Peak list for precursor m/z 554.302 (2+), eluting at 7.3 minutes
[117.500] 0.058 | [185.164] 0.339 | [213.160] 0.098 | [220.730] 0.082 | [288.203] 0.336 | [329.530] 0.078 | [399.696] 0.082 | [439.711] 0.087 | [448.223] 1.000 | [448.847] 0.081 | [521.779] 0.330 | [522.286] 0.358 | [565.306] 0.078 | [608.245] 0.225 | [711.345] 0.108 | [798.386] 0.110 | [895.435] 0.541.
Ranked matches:
#1 VLPSNHGDLR 0.90
Modified residues: none
Theoretical neutral mass: 1106.5833 Da
Backbone bonds with an ion: 4 of 9
From protein: Transcriptional regulator (CPZ25_004535, A0A2A5TGD6)
Taxon: Eubacterium maltosivorans
Measured neutral mass: 1106.589 Da
Residues whose order the peaks leave open: V1-L2, N5-D8, L9-R10
Interpreted peaks: a_2 at 185.164, b_2 at 213.160, y_2 at 288.203, y_7++ at 399.696, y_8-NH3++ at 439.711, y_8++ at 448.223, internal-PSNHGD at 608.245, y_6 at 711.345, y_7 at 798.386, y_8 at 895.435

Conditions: The sample was prepared from Eubacterium maltosivorans. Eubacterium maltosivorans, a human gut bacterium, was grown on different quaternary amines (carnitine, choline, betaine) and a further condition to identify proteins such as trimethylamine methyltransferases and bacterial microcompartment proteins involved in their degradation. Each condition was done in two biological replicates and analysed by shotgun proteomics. Cell pellets were sonicated, reduced (DTT), denatured (urea), alkylated (acrylamide), cleaned up by PAC on speedbeads, trypsin-digested overnight; peptides analysed by nanoLC-MS/MS on an Orbitrap Exploris 480. Conditions of this sample: material: cells; medium: basal medium with 2.5 g/L peptone and 2.5 g/L yeast extract; treatment: carnitine; dose: 20 mM; time: late exponential phase. Cleaved with trypsin. Mass spectrometer Orbitrap Exploris 480, fragmentation HCD.